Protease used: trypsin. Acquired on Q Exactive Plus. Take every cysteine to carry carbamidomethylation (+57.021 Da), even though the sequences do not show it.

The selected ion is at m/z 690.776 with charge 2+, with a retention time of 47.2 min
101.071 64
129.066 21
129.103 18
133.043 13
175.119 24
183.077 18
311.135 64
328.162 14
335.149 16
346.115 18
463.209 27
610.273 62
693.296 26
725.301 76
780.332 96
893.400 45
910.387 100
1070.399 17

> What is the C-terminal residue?
R, that is, arginine.

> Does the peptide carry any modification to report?
Yes. Present: cyclisation to pyroglutamate on the N-terminus.

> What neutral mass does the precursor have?
The neutral mass is 1379.537 Da, from (m/z − 1.00728) × 2.

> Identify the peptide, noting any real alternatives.
[-17.0265]-QAQCGQDFQCR [99%]

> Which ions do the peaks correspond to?
101.071 -> Imm-Q, 133.043 -> Imm-C(cam), 175.119 -> y_1+, 183.077 -> b_2+, 311.135 -> b_3+, 335.149 -> y_2+, 346.115 -> QCG internal, 463.209 -> y_3+, 610.273 -> y_4+, 725.301 -> y_5+, 910.387 -> y_7+, 1070.399 -> y_8+